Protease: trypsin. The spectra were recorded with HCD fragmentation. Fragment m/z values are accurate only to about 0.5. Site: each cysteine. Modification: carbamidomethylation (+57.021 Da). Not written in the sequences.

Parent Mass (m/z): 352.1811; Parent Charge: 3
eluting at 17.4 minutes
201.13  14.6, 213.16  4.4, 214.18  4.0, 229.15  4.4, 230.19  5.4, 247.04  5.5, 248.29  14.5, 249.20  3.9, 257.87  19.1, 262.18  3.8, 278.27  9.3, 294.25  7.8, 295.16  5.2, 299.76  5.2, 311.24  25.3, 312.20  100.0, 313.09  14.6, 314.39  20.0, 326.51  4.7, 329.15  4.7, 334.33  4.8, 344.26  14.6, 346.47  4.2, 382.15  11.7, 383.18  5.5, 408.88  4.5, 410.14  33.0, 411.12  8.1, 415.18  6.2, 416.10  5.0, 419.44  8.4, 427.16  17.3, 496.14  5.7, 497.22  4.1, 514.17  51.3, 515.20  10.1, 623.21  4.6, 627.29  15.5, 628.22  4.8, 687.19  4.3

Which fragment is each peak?
y2 = 312.20, y3 = 427.16, y4 = 514.17, y4(2+) = 257.87, y5 = 627.29, y5(2+) = 314.39, b3 = 329.15, b3-H2O = 311.24, y3-NH3 or b4-H2O = 410.14, y4+i = 515.20

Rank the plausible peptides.
QAEVISDHR, 0.99

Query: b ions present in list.
b3.

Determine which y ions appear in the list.
y2, y3, y4 and y5.

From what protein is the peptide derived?
Transcriptional repressor SdpR (sdpR, O32242), residues 50 to 58.